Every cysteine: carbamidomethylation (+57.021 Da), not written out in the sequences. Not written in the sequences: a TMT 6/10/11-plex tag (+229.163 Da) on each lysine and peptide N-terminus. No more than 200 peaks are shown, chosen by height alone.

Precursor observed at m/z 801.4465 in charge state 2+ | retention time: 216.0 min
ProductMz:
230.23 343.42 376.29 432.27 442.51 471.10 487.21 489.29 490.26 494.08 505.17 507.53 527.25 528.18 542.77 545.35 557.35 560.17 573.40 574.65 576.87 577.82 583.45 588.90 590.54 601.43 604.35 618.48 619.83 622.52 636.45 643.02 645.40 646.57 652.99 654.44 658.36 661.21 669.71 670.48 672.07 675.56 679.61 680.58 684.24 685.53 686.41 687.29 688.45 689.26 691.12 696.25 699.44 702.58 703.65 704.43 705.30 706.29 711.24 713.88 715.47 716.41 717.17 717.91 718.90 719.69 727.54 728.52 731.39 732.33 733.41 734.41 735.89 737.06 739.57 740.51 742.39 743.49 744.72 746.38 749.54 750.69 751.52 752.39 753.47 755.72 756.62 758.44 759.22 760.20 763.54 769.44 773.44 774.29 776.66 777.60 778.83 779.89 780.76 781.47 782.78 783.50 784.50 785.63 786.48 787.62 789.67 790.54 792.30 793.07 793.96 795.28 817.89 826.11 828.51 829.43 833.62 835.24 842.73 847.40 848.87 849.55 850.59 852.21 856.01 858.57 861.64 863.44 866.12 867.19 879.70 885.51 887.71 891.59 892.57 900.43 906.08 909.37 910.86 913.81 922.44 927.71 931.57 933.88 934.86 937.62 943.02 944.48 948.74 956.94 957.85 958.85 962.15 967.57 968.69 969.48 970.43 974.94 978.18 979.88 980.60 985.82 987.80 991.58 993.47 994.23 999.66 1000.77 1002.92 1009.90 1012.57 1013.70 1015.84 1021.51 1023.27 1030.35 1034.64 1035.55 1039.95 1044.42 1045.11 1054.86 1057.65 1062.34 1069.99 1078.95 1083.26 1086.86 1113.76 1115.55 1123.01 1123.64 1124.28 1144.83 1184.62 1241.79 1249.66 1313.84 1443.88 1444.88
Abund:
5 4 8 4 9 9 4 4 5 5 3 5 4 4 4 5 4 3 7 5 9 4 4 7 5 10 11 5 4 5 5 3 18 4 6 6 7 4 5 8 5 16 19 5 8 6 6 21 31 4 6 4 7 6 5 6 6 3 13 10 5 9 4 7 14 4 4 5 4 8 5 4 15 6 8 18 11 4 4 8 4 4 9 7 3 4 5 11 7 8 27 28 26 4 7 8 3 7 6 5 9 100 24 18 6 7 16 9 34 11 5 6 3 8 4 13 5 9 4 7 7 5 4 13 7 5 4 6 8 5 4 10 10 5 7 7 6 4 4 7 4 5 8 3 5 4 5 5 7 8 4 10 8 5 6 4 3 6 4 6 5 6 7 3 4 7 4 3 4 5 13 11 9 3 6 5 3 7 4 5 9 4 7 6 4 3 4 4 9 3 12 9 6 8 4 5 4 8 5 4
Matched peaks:
| m/z | ion |
|---|---|
| 489.29 | y4 |
| 715.47 | y6 |
| 829.43 | y7 |
| 944.48 | y8 |
| 1057.65 | y9 |
| 432.27 | b2 |
| 545.35 | b3 |
| 658.36 | b4 |
| 773.44 | b5 |
| 1113.76 | b8 |
| 1184.62 | b9 |
| 1313.84 | b10 |
| 792.30 | precursor-H2O^2 |
| 774.29 | b5 iso1 |
Rank 1: MALLDNLLAENR (possible, 55%) / something else (possible, 45%)
Precursor neutral mass: 1600.878 Da

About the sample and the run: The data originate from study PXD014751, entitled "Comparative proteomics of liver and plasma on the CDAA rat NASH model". This sample is of Rattus norvegicus origin. Conditions of this sample: strain: Han Wistar (RjHan:WI); time: 12 weeks on diet; diet: CDAA and CSAA animals mixed in one TMT plex. Digestion enzyme: trypsin. The mass spectrometer used was Orbitrap Fusion Lumos, with CID as the fragmentation method. Low-resolution MS/MS; allow 0.5 m/z on fragment masses.